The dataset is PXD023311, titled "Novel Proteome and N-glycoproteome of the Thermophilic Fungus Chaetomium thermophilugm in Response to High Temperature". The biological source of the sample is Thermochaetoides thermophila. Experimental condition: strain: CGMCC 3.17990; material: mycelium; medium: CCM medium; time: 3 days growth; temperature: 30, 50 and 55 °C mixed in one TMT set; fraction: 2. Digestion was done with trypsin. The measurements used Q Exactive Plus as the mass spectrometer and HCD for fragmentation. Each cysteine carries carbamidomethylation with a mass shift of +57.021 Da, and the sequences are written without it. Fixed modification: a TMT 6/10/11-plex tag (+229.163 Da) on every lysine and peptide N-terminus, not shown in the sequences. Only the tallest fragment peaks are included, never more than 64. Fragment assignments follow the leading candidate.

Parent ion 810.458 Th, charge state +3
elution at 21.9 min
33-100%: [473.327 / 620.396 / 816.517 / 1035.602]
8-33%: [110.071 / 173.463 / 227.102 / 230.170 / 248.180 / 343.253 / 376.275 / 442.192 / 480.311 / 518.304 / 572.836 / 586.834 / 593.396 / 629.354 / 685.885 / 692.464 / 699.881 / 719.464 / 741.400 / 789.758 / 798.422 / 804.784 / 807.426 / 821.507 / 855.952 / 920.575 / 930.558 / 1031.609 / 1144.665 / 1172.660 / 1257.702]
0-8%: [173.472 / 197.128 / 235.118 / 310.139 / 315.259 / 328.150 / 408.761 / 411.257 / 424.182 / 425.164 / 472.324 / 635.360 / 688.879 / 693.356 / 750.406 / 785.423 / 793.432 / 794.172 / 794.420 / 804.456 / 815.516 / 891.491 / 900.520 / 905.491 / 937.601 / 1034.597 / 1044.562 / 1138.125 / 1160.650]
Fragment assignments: 110.071 immonium H | 197.128 int. PV | 227.102 int. PE | 230.170 intact tag | 235.118 int. HP | 310.139 int. PET-H2O | 315.259 a1 | 328.150 int. PET | 343.253 b1 | 376.275 y1 | 408.761 y5++ | 411.257 b5++ | 442.192 int. PETN | 473.327 y2 | 480.311 b2 | 518.304 b7++ | 586.834 b8++ | 593.396 b3 | 620.396 y3 | 629.354 y9++ | 635.360 b9++ | 688.879 y10-H2O++ | 692.464 b4 | 699.881 b10++ | 719.464 y4 | 741.400 b11-H2O++ | 750.406 b11++ | 798.422 b12-H2O++ | 804.456 precursor-H2O+++ | 804.784 precursor-NH3+++ | 807.426 b12++ | 816.517 y5 | 821.507 b5 | 855.952 b13++ | 905.491 b14++ | 920.575 b6 | 930.558 y6 | 1031.609 y7 | 1035.602 b7 | 1144.665 a8 | 1160.650 y8 | 1172.660 b8 | 1257.702 y9
Candidates:
1. LHIVEVDHPETNPVFPK	secure, 99%
Modified residues: only the fixed ones
Elemental formula: C107[13C]8H179N25[15N]2O30
Calculated monoisotopic mass: 2428.3520 Da
Explained intensity: 85%
Bonds covered: 16 of 16
Species: Chaetomium thermophilum